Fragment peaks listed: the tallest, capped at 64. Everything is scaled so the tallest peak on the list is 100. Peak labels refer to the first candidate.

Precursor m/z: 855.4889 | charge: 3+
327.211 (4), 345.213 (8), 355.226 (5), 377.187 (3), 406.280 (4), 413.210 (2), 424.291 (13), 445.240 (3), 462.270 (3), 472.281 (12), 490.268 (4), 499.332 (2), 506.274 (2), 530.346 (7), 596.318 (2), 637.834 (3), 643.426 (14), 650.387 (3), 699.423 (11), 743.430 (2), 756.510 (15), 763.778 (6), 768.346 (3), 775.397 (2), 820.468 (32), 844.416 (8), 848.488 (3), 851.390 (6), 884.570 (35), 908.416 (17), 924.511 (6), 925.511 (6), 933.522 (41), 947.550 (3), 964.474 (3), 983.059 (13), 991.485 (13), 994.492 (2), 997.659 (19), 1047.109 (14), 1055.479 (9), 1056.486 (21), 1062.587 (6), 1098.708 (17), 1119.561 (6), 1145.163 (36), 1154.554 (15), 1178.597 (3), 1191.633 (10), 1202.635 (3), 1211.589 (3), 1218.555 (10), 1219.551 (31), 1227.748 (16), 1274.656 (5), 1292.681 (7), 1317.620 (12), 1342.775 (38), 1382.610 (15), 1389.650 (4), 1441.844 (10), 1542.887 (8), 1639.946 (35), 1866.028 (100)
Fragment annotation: 530.35 -> y4; 643.43 -> y5 +L; 756.51 -> y6 +I; 884.57 -> y7 +Q; 997.66 -> y8 +I; 499.33 -> y8 2+; 1098.71 -> y9 +T; 1227.75 -> y10 +E; 1342.78 -> y11 +D; 1441.84 -> y12 +V; 1542.89 -> y13 +T; 1639.95 -> y14 +P; 820.47 -> y14 2+; 1866.03 -> y16 +PE; 933.52 -> y16 2+; 983.06 -> y17 2+ +V; 1047.11 -> y18 2+ +K; 1145.16 -> y20 2+ +PV; 763.78 -> y20 3+; 699.42 -> b6; 925.51 -> b8 +PE; 924.51 -> y16-H2O 2+; 775.40 -> b14-H2O 2+; 424.29 -> internal PVKV; 650.39 -> internal PVKVPE
Peptide call: FQPVKVPEPTVDETIQILK[Carbamidomethyl]GLR
Posterior probability: 70%
Other possibilities: none

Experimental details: organism=Arabidopsis thaliana. Experimental condition: material: rosette leaf, StrepTactin affinity eluate. Enzyme used for proteolysis: trypsin. Analysis was carried out on Q Exactive.